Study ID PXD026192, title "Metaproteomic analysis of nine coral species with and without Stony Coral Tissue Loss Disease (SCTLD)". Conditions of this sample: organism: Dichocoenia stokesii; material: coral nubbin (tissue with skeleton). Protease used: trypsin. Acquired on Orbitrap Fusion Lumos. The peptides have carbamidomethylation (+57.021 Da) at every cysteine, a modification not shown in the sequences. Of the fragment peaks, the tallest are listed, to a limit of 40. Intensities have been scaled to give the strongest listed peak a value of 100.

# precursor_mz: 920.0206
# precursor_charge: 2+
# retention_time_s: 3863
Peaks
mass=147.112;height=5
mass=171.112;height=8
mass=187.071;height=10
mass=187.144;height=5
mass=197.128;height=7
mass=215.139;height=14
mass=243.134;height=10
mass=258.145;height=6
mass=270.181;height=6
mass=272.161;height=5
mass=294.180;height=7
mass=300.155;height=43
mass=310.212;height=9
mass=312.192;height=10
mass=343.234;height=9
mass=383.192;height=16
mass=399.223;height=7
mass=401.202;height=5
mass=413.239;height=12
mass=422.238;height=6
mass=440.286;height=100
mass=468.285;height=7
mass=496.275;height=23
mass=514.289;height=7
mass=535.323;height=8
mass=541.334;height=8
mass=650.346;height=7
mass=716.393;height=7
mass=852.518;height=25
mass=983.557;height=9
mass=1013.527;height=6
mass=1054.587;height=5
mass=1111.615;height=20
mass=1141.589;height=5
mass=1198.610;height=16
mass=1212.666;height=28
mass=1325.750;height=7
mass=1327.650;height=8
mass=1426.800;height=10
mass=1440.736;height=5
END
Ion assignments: {"y1 +K": 147.11, "y3 +PV": 343.23, "y4 +P": 440.29, "y5 +T": 541.33, "y8 +PTL": 852.52, "y9 +M": 983.56, "y10 +A": 1054.59, "y11 +G": 1111.62, "y12 +T": 1212.67, "y13 +I": 1325.75, "y14 +T": 1426.80, "b2 +DA": 187.07, "b3 +I": 300.16, "b4 +L": 413.24, "b5 +T": 514.29, "b5-H2O": 496.28, "a3": 272.16, "internal LT-CO": 187.14, "internal PV": 197.13, "internal LT": 215.14, "internal PPV": 294.18, "internal PTL": 312.19}
Best hit: DAILTITGAMPTLTPPVK (0.99)
Molecular formula: C83H143N19O25S; Calculated mass: 1838.0223 Da; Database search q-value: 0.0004; Measured neutral mass: 1838.027 Da; Order not fixed by the main ion series: D1-A2, P11-L13, P16-V17